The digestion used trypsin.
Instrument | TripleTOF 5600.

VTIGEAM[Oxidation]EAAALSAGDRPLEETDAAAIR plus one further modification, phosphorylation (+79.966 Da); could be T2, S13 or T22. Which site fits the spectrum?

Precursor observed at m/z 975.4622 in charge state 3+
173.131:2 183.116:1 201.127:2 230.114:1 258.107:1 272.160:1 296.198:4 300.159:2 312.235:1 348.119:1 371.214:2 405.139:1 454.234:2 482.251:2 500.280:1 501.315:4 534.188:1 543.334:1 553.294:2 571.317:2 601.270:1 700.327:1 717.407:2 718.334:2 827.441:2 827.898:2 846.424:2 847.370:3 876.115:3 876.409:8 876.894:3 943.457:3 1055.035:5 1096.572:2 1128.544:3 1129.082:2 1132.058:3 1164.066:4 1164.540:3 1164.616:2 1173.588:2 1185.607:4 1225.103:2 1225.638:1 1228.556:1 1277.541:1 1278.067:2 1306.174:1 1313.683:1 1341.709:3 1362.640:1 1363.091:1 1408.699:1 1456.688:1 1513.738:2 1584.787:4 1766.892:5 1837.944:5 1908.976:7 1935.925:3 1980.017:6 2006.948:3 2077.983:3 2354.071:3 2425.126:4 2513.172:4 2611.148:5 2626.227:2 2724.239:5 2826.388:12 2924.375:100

y11 at 1185.607, y12 at 1341.709 and y15 at 1584.787: consistent with S13, not with T22. Localization to S13 is in line with y16^2 at 876.409, y25 at 2611.148 and y26 at 2724.239; localization to T2 is not. The site turns out to be S13: VTIGEAM[Oxidation]EAAALS[Phospho]AGDRPLEETDAAAIR.

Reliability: very high
Assigned peaks: a2 (173.131) | b2-H2O (183.116) | b2 (201.127) | internal GEA (258.107) | internal TIG (272.160) | b3-H2O (296.198) | y6-NH3^2 (300.159) | internal EAM[Oxidation] (348.119) | b5 (500.280) | y5 (501.315) | b6-H2O (553.294) | b6 (571.317) | b7-H2O (700.327) | b7 (718.334) | y8 (846.424) | b8 (847.370) | y16^2 (876.409) | y21-H3PO4^2 (1055.035) | y22-H3PO4^2 (1128.544) | y23-H3PO4^2 (1164.066) | b12 (1173.588) | y11 (1185.607) | y12 (1341.709) | y26^2 (1362.640) | y14 (1513.738) | y15 (1584.787) | y17-H3PO4 (1766.892) | y18-H3PO4 (1837.944) | y19-H3PO4 (1908.976) | y18 (1935.925) | y20-H3PO4 (1980.017) | y19 (2006.948) | y20 (2077.983) | y22 (2354.071) | y23 (2425.126) | y25-H3PO4 (2513.172) | y25 (2611.148) | y26-H3PO4 (2626.227) | y26 (2724.239) | parent (2924.375)